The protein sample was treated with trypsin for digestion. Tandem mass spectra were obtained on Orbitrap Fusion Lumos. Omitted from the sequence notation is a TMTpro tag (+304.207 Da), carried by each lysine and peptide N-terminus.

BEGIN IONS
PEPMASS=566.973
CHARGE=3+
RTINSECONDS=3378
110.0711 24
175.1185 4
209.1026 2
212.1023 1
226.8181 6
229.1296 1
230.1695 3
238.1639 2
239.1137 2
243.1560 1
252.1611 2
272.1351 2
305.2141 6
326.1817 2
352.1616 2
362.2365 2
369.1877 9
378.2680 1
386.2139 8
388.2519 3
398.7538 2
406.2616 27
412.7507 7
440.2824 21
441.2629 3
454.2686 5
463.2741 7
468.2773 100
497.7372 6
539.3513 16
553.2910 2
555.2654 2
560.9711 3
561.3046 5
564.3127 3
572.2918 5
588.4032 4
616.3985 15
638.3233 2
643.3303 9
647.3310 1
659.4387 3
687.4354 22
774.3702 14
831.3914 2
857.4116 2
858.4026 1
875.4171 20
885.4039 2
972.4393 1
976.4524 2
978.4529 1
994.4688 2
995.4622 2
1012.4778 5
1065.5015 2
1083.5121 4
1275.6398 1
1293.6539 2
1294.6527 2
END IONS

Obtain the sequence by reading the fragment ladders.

The neutral mass is 1697.897 Da for the 3+ precursor at m/z 566.973.

Stepping through the y ions from the C-terminus, beginning from water plus a proton (19.018):
y1 175.1185: +156.1007 = R
y3 386.2139: +211.0954 = a gap consistent with N + P
y4 572.2918: +186.0779 = W
y5 643.3303: +71.0385 = A
y6 774.3702: +131.0399 = M
y7 875.4171: +101.0469 = T
y8 1012.4778: +137.0607 = H
y9 1083.5121: +71.0343 = A
y11 1293.6539: +210.1418 = a gap consistent with L/I + P
MH+ - last y ion: 405.25 = T with the terminal +304.21

Beginning at a proton (1.007), read the b ions from the N-terminus:
b1 406.2616: +405.2543 = T with the terminal +304.21
b3 616.3985: +210.1369 = a gap consistent with L/I + P
b4 687.4354: +71.0369 = A

Combined: T<210.1369>AHTMAW<211.0954>R. These steps give only the mass of each gap.

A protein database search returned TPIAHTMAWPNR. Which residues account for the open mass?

Gap 210.1369 -> PI (210.137)
Gap 211.0954 -> PN (211.096)
Peptide mass: 1697.900 Da (calculated).

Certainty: 0.99
Matched peaks: Imm-H = 110.0711 | y1+ = 175.1185 | internal AH = 209.1026 | internal PN = 212.1023 | internal HT = 239.1137 | y2-NH3+ = 272.1351 | whole tag = 305.2141 | y3-NH3+ = 369.1877 | a1+ = 378.2680 | y3+ = 386.2139 | b1+ = 406.2616 | b5++ = 412.7507 | b6-H2O++ = 454.2686 | b6++ = 463.2741 | y8-H2O++ = 497.7372 | y4-NH3+ = 555.2654 | prec-H2O+++ = 560.9711 | b8++ = 564.3127 | y4+ = 572.2918 | a3+ = 588.4032 | b3+ = 616.3985 | y11-H2O++ = 638.3233 | y5+ = 643.3303 | y11++ = 647.3310 | a4+ = 659.4387 | b4+ = 687.4354 | y6+ = 774.3702 | y7-H2O+ = 857.4116 | y7+ = 875.4171 | y8-H2O+ = 994.4688 | y8+ = 1012.4778 | y9-H2O+ = 1065.5015 | y9+ = 1083.5121 | y11-H2O+ = 1275.6398 | y11+ = 1293.6539 | y11+ isotope = 1294.6527